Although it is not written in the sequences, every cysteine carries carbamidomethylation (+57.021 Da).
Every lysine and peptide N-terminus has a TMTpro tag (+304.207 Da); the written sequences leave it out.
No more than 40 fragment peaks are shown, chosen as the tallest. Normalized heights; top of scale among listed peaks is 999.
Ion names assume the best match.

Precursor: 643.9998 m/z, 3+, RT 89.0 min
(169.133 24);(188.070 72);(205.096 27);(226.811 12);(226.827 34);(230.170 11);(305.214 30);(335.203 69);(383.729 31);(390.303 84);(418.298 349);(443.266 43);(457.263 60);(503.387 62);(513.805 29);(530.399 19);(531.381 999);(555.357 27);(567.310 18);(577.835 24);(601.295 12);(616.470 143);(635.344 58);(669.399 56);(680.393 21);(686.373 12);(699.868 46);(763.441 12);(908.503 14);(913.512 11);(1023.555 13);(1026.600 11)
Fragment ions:
205.10,y(1)
305.21,intact tag
335.20,b(3)^2
383.73,b(4)^2
390.30,a(1)
418.30,b(1)
457.26,b(5)^2
513.81,b(6)^2
555.36,b(2)
577.84,b(7)^2
601.30,int(PFLQD)
635.34,b(8)^2
669.40,b(3)
699.87,b(9)^2
913.51,b(5)
1026.60,b(6)
Proposed peptide: LHNPFLQDEMPVW
Estimated probability: 0.99
Modified residues: only the fixed ones; Elemental formula: C84[13C]7H133N19[15N]2O23S; Monoisotopic mass: 1928.9779 Da; Precursor mass error: -0.2 ppm; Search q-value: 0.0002; Measured neutral mass: 1928.978 Da; Residues whose order the peaks leave open: M10-V12

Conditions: Digestion: trypsin. Note that the instrument was Orbitrap Fusion Lumos.